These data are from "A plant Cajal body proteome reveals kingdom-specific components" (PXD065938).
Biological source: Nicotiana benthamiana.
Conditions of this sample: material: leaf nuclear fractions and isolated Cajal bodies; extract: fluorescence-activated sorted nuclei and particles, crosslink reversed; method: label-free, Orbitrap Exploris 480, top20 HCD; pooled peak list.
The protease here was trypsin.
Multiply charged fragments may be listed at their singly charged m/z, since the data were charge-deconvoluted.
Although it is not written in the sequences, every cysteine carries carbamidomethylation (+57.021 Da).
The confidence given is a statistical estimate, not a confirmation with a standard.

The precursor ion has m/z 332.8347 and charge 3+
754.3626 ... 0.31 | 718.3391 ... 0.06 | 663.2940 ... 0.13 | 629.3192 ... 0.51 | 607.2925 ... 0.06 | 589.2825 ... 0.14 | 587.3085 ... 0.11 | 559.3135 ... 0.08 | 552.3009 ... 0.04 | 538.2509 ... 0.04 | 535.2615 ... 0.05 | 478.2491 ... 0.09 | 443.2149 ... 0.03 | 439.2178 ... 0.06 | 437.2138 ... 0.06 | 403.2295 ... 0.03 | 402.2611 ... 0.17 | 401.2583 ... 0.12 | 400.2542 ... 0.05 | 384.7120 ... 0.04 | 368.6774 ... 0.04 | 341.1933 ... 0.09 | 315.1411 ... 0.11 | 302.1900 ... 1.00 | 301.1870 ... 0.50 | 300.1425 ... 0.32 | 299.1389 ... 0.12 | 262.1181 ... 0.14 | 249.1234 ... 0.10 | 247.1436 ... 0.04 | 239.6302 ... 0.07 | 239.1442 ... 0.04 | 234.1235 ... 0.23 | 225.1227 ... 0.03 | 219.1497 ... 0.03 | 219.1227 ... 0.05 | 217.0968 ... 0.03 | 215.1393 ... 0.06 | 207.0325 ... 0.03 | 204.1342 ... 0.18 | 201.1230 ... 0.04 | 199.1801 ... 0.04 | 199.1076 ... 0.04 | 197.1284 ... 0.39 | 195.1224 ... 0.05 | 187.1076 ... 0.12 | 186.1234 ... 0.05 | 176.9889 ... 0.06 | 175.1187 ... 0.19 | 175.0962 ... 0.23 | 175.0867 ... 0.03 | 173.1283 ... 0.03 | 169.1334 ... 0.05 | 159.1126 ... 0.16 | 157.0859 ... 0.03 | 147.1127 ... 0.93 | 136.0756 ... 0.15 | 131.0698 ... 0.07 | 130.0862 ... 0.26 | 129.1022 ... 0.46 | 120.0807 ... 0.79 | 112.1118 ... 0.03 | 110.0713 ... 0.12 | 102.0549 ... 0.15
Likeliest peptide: ELFEHHGK, confident, 99%
Modified residues: none
Intensity explained: 40%
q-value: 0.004
Measured neutral mass: 995.482 Da
Peak assignments:
a1: 102.0549
H immonium: 110.0713
F immonium: 120.0807
y1-18: 129.1022
y1-17: 130.0862
y1: 147.1127
y2-18: 186.1234
y2-17: 187.1076
y2: 204.1342
a2: 215.1393
b2-18: 225.1227
y4(2+): 239.6302
y3: 341.1933
y6-18(2+): 368.6774
y4: 478.2491
y5-18: 589.2825
y5: 607.2925
y6: 754.3626